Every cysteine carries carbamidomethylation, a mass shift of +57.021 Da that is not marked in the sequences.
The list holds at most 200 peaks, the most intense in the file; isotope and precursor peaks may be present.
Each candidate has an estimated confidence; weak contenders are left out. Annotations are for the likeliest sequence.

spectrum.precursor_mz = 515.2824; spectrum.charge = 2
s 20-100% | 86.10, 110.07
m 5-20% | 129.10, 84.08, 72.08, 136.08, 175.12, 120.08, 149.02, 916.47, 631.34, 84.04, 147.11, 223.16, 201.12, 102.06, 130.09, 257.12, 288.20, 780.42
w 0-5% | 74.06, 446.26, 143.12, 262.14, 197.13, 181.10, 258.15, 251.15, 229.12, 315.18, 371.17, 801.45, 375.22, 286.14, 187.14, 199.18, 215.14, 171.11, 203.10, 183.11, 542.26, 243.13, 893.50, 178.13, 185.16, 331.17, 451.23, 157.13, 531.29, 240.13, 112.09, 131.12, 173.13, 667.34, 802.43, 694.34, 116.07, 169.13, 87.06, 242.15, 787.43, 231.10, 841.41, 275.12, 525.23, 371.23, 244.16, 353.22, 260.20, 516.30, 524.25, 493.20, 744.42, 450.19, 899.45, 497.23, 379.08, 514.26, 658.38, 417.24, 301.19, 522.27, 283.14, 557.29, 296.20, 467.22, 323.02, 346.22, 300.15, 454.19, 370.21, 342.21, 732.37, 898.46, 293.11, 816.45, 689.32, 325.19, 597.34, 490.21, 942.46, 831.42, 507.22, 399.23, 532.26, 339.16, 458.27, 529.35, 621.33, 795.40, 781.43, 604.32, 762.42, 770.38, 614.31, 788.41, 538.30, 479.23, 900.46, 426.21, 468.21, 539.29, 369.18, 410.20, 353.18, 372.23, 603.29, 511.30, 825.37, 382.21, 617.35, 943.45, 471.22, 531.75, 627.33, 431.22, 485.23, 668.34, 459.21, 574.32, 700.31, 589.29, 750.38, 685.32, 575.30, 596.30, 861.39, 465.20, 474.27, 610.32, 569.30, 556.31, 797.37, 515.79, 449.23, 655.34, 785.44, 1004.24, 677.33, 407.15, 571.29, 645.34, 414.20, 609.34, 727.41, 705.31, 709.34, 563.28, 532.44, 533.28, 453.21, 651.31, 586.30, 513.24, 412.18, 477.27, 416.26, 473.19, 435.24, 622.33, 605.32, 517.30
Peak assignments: 72.08: immonium V | 74.06: immonium T | 84.04: immonium Q-NH3 | 86.10: immonium L/I | 112.09: immonium R-NH3 | 175.12: y1+ | 201.12: a2+ | 229.12: b2+ | 258.15: a3+ | 286.14: b3+ | 288.20: y2+ | 339.16: b4-H2O+ | 399.23: y3-NH3+ | 416.26: y3+ | 539.29: b6-H2O+ | 556.31: y5-H2O+ | 557.29: b6+ | 574.32: y5+ | 596.30: b7-H2O+ | 614.31: b7+ | 727.41: y7-NH3+ | 801.45: y8+ | 898.46: y9-H2O+ | 899.45: y9-NH3+ | 916.47: y9+
Candidates, best first:
#1 IDGAVTGQLR | 45%
Precursor neutral mass: 1028.550 Da

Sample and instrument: The sample under study is from Schistosoma mansoni. Conditions of this sample: material: male posterior third (back end); time: adult, 45 days after mouse infection; sex: male. Cleaved with trypsin.